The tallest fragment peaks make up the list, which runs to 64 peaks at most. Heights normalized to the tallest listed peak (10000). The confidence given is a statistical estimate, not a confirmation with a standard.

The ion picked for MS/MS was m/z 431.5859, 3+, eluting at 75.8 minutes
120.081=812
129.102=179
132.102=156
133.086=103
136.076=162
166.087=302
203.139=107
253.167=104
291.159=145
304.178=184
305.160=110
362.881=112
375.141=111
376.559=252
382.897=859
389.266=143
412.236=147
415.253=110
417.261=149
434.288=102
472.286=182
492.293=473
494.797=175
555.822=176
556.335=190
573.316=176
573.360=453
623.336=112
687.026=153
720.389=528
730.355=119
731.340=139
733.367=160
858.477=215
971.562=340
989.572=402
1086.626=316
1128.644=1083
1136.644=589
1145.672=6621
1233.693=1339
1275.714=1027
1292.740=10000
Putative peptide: unassigned
Measured neutral mass: 1291.736 Da

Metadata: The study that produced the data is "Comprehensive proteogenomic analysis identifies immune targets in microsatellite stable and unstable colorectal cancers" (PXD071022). The sample was prepared from Homo sapiens. Protease treatment was omitted before the peptides were measured. Acquisition was done on Orbitrap Ascend.